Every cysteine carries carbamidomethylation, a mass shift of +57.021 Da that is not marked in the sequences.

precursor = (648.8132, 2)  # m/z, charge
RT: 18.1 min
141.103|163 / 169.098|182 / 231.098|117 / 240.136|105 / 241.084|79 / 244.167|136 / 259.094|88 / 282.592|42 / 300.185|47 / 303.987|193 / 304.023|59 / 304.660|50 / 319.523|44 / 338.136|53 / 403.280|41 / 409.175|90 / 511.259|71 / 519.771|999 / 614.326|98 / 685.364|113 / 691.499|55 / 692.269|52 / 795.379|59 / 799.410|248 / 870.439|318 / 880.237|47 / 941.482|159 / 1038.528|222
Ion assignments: 244.167 -> y2 +PK; 614.326 -> y6; 685.364 -> y7 +A; 799.410 -> y8 +N; 870.439 -> y9 +A; 941.482 -> y10 +A; 1038.528 -> y11 +P; 519.771 -> y11^2+; 259.094 -> b2 +EE; 511.259 -> y11-NH3^2+; 241.084 -> b2-H2O; 338.136 -> b3-H2O; 409.175 -> b4-H2O; 231.098 -> a2; 141.103 -> internal PA-CO; 169.098 -> internal PA; 240.136 -> internal PAA
Assignment: EEPAANANANAPK, probability 99%
Modified residues: none
Monoisotopic mass: 1295.6106 Da
Precursor mass error: +1.0 ppm
Matched intensity: 82%
Backbone bonds with an ion: 7 of 12
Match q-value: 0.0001
Protein: Brain acid soluble protein 1 homolog (basp1, Q1RM09)
Position in protein: 85-97
Observed mass: 1295.612 Da

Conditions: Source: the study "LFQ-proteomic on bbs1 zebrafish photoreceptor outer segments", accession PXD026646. The analysed material came from Danio rerio. Outer segments isolated from dissected retinae, sucrose gradient enrichment, iST kit digestion (trypsin), iRT spike-in; nanoLC C18 (M-Class) on Q Exactive HF-X, DDA top20 HCD, label-free quantification. The sample: material: photoreceptor outer segments (retina); genotype: bbs1 knockout; time: adult, 5 months; extract: sucrose gradient enriched outer segments. The enzyme used for digestion was trypsin. Frag. method: HCD.